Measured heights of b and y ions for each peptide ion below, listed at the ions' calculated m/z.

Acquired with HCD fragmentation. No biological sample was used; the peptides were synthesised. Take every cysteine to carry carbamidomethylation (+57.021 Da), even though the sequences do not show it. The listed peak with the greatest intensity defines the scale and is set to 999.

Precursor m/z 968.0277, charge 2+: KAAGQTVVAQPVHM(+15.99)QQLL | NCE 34
1378.751[31] <y12>,1287.717[138] <b13>,1279.683[123] <y11>,1180.614[184] <y10>,1150.658[400] <b12>,1109.577[31] <y9>,1051.589[77] <b11>,981.519[538] <y8>,954.537[861] <b10>,902.480[108] <b17²⁺>,
884.466[46] <y7>,845.938[292] <b16²⁺>,832.943[31] <y15²⁺>,826.478[492] <b9>,785.397[722] <y6>,781.909[184] <b15²⁺>,755.441[799] <b8>,717.880[261] <b14²⁺>,656.373[999] <b7>,648.339[123] <y5>,
644.362[599] <b13²⁺>,640.345[46] <y11²⁺>,575.833[31] <b12²⁺>,557.304[599] <b6>,526.298[77] <b11²⁺>,501.303[138] <y4>,477.772[92] <b10²⁺>,456.257[676] <b5>,413.743[46] <b9²⁺>,373.245[138] <y3>,
328.198[369] <b4>,271.176[707] <b3>,245.186[184] <y2>,200.139[338] <b2>,132.102[169] <y1>

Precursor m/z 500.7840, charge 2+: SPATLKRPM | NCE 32
913.529[60] <y8>,816.476[999] <y7>,754.457[80] <b7>,745.439[999] <y6>,644.391[549] <y5>,531.307[589] <y4>,470.261[30] <b5>,457.268[959] <y8²⁺>,426.259[20] <b8²⁺>,408.742[210] <y7²⁺>,
403.212[230] <y3>,377.732[40] <b7²⁺>,373.223[180] <y6²⁺>,357.177[170] <b4>,322.699[40] <y5²⁺>,256.129[280] <b3>,247.111[240] <y2>,185.092[480] <b2>,150.058[40] <y1>

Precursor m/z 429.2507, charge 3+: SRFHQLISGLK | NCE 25
1026.548[80] <b9>,769.410[80] <b6>,758.477[120] <y7>,656.326[120] <b5>,630.419[400] <y6>,570.320[80] <b10²⁺>,528.268[679] <b4>,517.334[519] <y5>,513.778[360] <b9²⁺>,485.267[80] <b8²⁺>,
441.751[200] <b7²⁺>,404.250[440] <y4>,385.209[559] <b6²⁺>,379.742[40] <y7²⁺>,328.667[999] <b5²⁺>,317.218[80] <y3>,264.638[160] <b4²⁺>,147.113[280] <y1>

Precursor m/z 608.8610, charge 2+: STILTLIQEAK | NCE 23
1070.609[20] <b10>,1028.635[220] <y9>,999.572[20] <b9>,915.551[689] <y8>,870.529[20] <b8>,802.467[999] <y7>,742.471[60] <b7>,701.419[340] <y6>,629.387[80] <b6>,588.335[380] <y5>,
516.303[120] <b5>,514.821[220] <y9²⁺>,475.251[190] <y4>,458.279[30] <y8²⁺>,415.255[250] <b4>,347.193[90] <y3>,302.171[330] <b3>,218.150[50] <y2>,189.087[170] <b2>,147.113[50] <y1>

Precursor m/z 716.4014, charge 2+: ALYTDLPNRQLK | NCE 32
1285.690[50] <b11>,1247.674[250] <y10>,1172.606[50] <b10>,1084.611[450] <y9>,1044.547[30] <b9>,983.563[320] <y8>,868.536[470] <y7>,755.452[999] <y6>,680.883[110] <y11²⁺>,677.350[30] <b6>,
658.399[40] <y5>,624.341[410] <y10²⁺>,564.266[120] <b5>,544.357[30] <y4>,542.809[190] <y9²⁺>,492.285[40] <y8²⁺>,449.239[40] <b4>,434.772[130] <y7²⁺>,388.255[10] <y3>,378.230[50] <y6²⁺>,
348.192[120] <b3>,260.197[50] <y2>,185.128[260] <b2>,147.113[90] <y1>

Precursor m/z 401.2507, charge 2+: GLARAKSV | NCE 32
744.473[10] <y7>,684.415[120] <b7>,631.389[849] <y6>,597.383[999] <b6>,560.352[90] <y5>,469.288[120] <b5>,404.250[30] <y4>,398.251[210] <b4>,372.740[70] <y7²⁺>,342.711[509] <b7²⁺>,
333.213[30] <y3>,299.195[50] <b6²⁺>,242.150[40] <b3>,205.118[509] <y2>,171.113[310] <b2>,118.086[410] <y1>

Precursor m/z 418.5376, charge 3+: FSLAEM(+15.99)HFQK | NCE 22
906.414[80] <y7>,835.377[50] <y6>,706.334[30] <y5>,553.769[999] <y9²⁺>,510.253[899] <y8²⁺>,453.711[420] <y7²⁺>,422.240[40] <y3>,419.229[460] <b4>,418.192[60] <y6²⁺>,353.671[40] <y5²⁺>,
275.171[30] <y2>,235.108[220] <b2>,147.113[60] <y1>

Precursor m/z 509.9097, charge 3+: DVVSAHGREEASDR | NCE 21
657.313[999] <y12²⁺>,607.779[818] <y11²⁺>,564.263[91] <y10²⁺>,528.745[182] <y9²⁺>,215.103[272] <b2>

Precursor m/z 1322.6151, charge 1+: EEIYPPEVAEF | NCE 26
1157.536[20] <b10>,1028.494[40] <b9>,957.456[100] <b8>,951.446[100] <y8>,858.388[30] <b7>,788.383[999] <y7>,691.330[20] <y6>,632.293[20] <b5>,372.177[20] <b3>

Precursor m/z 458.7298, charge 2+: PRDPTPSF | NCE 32
751.373[280] <b7>,567.289[999] <b5>,466.241[40] <b4>,369.188[529] <b3>,350.171[310] <y3>,284.148[20] <b5²⁺>,254.161[130] <b2>,253.118[120] <y2>,166.086[430] <y1>

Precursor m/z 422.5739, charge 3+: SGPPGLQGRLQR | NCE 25
589.841[30] <y11²⁺>,561.331[230] <y10²⁺>,512.804[999] <y9²⁺>,464.278[90] <y8²⁺>,242.114[20] <b3>,145.061[40] <b2>

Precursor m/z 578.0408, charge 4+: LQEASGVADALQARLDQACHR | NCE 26
969.982[30] <y18²⁺>,942.453[40] <b10>,934.463[190] <y17²⁺>,890.947[180] <y16²⁺>,871.416[60] <b9>,862.436[50] <y15²⁺>,812.902[999] <y14²⁺>,777.384[579] <y13²⁺>,732.691[20] <y20³⁺>,719.870[400] <y12²⁺>,
690.004[60] <y19³⁺>,685.352[130] <b7>,684.352[529] <y11²⁺>,671.304[30] <y5>,646.990[60] <y18³⁺>,623.311[80] <y17³⁺>,594.301[70] <y16³⁺>,586.283[100] <b6>,575.293[40] <y15³⁺>,563.780[160] <y9²⁺>,
542.271[130] <y14³⁺>,528.262[60] <y8²⁺>,518.592[30] <y13³⁺>,480.249[90] <y12³⁺>,456.570[70] <y11³⁺>,442.230[20] <b4>,418.876[20] <y10³⁺>,371.193[80] <b3>,336.156[10] <y5²⁺>,242.150[270] <b2>,
175.119[10] <y1>

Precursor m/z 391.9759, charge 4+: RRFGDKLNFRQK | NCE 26
692.384[434] <y5>,626.844[87] <y10²⁺>,578.341[391] <y4>,494.278[304] <b8²⁺>,473.597[608] <b11³⁺>,467.285[217] <y7²⁺>,437.256[565] <b7²⁺>,430.911[695] <b10³⁺>,403.238[87] <y6²⁺>,380.714[912] <b6²⁺>,
346.696[174] <y5²⁺>,329.854[43] <b8³⁺>,316.667[999] <b5²⁺>,291.840[130] <b7³⁺>,289.674[87] <y4²⁺>,147.113[478] <y1>